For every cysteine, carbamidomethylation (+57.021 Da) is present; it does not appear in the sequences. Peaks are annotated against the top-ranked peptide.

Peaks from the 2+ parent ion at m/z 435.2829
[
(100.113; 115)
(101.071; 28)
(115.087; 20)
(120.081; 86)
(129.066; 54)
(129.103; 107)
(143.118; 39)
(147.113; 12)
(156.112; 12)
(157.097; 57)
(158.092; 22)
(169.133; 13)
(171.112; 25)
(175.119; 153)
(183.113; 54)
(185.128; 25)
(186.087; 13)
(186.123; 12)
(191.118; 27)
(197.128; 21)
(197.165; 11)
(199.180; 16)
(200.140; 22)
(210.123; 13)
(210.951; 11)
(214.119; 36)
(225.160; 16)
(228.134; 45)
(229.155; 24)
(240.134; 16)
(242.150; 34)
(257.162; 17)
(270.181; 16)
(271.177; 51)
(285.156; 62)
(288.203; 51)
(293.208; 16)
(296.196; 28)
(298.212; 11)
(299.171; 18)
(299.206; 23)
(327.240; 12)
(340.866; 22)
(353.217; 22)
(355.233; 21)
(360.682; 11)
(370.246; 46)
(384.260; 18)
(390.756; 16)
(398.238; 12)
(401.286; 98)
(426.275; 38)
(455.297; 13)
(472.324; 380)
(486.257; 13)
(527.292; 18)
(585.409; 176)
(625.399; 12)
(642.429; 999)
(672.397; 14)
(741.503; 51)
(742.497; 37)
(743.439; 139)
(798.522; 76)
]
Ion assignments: {"175.12": "y1 +R", "288.20": "y2 +L", "401.29": "y3 +L", "472.32": "y4 +A", "585.41": "y5 +L", "293.21": "y5++", "642.43": "y6 +G", "741.50": "y7 +V", "798.52": "y8 +G", "129.07": "b2 +AG", "228.13": "b3 +V", "285.16": "b4 +G", "398.24": "b5 +L", "158.09": "y1-NH3", "271.18": "y2-NH3", "384.26": "y3-NH3", "455.30": "y4-NH3", "625.40": "y6-NH3", "210.12": "b3-H2O", "101.07": "a2", "200.14": "a3", "257.16": "a4", "370.25": "a5", "426.28": "p-H2O++", "129.10": "int(GV-CO)", "143.12": "int(GL-CO)", "157.10": "int(GV)", "171.11": "int(GL)", "185.13": "int(LA)", "214.12": "int(GVG)", "242.15": "int(GLA)", "270.18": "int(VGL)", "298.21": "int(LAL)", "355.23": "int(GLAL)"}
Suggested sequence: AGVGLALLR, 99%
Elemental formula: C39H72N12O10 | Share of listed intensity explained: 77% | Bond coverage: 8 of 8 | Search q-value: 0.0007 | Organism: Burkholderia thailandensis

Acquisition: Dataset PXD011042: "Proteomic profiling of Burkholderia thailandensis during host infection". Species in the dataset: Homo sapiens and Burkholderia thailandensis. Experimental condition: extract: total lysate (input); fraction: gel band 9. Proteins were cut into peptides with trypsin. Spectrometer: Q Exactive.